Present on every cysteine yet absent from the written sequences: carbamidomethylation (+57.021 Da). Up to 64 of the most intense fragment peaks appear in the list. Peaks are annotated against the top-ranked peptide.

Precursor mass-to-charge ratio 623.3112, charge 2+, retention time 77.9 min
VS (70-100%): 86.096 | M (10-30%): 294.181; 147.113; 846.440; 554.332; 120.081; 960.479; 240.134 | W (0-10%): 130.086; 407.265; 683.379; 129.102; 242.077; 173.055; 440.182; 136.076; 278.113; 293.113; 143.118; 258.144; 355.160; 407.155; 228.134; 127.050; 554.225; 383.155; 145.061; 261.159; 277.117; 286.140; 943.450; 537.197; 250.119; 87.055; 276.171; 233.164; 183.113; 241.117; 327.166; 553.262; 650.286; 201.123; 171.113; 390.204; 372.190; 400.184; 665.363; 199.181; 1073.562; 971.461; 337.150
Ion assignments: y1 147.11; y2 294.18; y3 407.27; y4 554.33; y5 683.38; y6 846.44; y7 960.48; y8 1073.56; b2 173.06; b3 286.14; b4 400.18; y1-H2O 129.10; y1-NH3 130.09; y2-H2O 276.17; y5-H2O 665.36; y7-NH3 943.45; b4-NH3 383.16; a2 145.06; a3 258.14; a4 372.19; internal-GL-CO 143.12; internal-GL 171.11; internal-LN 228.13; internal-FL-CO 233.16; internal-NY-CO 250.12; internal-FL 261.16; internal-EF 277.12; internal-NY 278.11; internal-YE 293.11; internal-EFL 390.20; internal-NYE 407.16; internal-YEF 440.18; internal-YEFL 553.26; internal-NYEF 554.23; immonium L/I 86.10; immonium N 87.06; immonium F 120.08; immonium Y 136.08
Rank 1: N(deam)GLNYEFLFK (prob. 98%)
PTMs: deamidation on N1
Molecular formula: C60H84N12O17
Theoretical neutral mass: 1244.6077 Da
Precursor error: +0.1 ppm
Share of listed intensity explained: 88%
Bond coverage: 8 of 9

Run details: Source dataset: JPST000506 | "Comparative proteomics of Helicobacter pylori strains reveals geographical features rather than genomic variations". The protease used was trypsin.